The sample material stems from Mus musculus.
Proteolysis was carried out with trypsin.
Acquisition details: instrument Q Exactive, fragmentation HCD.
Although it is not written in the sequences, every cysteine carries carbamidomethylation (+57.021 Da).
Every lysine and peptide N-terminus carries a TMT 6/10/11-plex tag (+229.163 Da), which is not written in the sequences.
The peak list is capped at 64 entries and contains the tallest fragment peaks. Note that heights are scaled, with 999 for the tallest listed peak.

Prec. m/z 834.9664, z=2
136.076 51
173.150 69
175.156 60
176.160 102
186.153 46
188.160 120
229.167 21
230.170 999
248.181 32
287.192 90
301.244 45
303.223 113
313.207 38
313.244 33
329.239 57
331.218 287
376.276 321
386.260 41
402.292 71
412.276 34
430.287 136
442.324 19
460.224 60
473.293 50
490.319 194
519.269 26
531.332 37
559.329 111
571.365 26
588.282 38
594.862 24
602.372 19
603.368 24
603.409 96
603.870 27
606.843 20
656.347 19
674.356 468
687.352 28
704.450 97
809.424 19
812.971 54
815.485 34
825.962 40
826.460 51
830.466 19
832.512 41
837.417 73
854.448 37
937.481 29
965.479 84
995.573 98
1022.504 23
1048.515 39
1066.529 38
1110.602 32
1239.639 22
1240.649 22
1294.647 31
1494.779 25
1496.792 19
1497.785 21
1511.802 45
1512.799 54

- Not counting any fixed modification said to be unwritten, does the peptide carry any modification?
  No, there is none to report.

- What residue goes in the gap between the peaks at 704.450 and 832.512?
  Peak-to-peak difference 128.062; matches glutamine (Q), residue mass 128.059.

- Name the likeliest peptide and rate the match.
  TVEDYQTLNK (prob. 99%)

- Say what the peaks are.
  {"376.276": "y_1", "490.319": "y_2", "603.409": "y_3", "704.450": "y_4", "832.512": "y_5", "995.573": "y_6", "1110.602": "y_7", "1239.639": "y_8", "331.218": "b_1", "430.287": "b_2", "559.329": "b_3", "674.356": "b_4", "837.417": "b_5", "965.479": "b_6", "1066.529": "b_7", "473.293": "y_2-NH3", "815.485": "y_5-NH3", "412.276": "b_2-H2O", "656.347": "b_4-H2O", "1048.515": "b_7-H2O", "303.223": "a_1", "402.292": "a_2", "531.332": "a_3", "809.424": "a_5", "937.481": "a_6", "825.962": "parent-H2O^2+", "136.076": "imm Y", "230.170": "cleaved tag", "826.460": "parent-H2O^2+ 13C", "1240.649": "y_8 13C"}

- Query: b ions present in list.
  b1, b2, b3, b4, b5, b6 and b7.

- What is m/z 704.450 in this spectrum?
  The peak at m/z 704.450 comes from y_4, that is, the last 4 residues (TLNK), charge 1+.

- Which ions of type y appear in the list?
  y1, y2, y3, y4, y5, y6, y7 and y8.

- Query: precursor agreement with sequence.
  The deviation from the calculated m/z of 834.9641 is +2.8 ppm.